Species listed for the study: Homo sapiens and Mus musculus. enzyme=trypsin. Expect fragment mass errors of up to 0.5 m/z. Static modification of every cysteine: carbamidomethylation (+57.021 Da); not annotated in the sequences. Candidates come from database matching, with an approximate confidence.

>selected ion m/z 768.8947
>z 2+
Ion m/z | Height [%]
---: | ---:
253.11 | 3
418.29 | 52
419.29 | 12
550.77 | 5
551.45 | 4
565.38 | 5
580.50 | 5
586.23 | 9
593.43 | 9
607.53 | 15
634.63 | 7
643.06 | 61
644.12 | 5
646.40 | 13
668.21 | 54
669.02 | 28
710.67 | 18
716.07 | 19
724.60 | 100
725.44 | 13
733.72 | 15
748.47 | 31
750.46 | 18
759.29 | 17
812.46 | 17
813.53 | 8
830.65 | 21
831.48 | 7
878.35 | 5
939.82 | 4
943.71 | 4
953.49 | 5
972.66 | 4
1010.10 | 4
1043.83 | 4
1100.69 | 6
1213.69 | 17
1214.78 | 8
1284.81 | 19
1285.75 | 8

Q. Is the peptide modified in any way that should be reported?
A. No.

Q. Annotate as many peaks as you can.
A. 724.60 (b12++) | 643.06 (b11++) | 1284.81 (b11+) | 710.67 (y12-H2O++) | 812.46 (b7+) | 1213.69 (b10+) | 607.53 (b10++) | 586.23 (b5+) | 1285.75 (b11+ 13C) | 1214.78 (b10+ 13C) | 813.53 (b7+ 13C) | 1100.69 (b9+) | 565.38 (y5+) | 972.66 (b8+) | 253.11 (y2+)

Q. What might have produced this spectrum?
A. VTNRDIICQIAYA - almost certain, 99%